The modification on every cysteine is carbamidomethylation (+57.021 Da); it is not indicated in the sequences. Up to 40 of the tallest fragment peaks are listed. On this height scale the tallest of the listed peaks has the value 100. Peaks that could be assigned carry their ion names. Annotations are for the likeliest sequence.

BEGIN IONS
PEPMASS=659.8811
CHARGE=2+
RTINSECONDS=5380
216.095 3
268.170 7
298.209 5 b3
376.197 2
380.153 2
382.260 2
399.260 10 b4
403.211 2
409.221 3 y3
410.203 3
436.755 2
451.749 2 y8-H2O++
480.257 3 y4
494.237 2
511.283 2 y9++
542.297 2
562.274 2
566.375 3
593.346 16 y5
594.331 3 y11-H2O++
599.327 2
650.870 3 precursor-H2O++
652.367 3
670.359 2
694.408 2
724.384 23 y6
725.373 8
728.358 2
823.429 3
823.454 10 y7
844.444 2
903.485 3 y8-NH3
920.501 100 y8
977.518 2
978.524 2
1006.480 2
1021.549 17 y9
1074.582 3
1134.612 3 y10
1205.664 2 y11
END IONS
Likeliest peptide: LALTPVMIASFR - firm
Mods: none; Monoisotopic mass: 1317.7479 Da; Matched intensity: 77%; Cleavages seen: 9 of 11; Species: Schizosaccharomyces pombe; Precursor neutral mass: 1317.748 Da

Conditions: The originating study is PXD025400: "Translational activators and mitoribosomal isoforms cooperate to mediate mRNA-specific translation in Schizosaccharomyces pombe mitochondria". The sample is from Schizosaccharomyces pombe 927. Conditions of this sample: material: mitochondria; extract: anti-cMyc immunoprecipitate. Protein digestion was performed with trypsin. Data acquired on timsTOF Pro.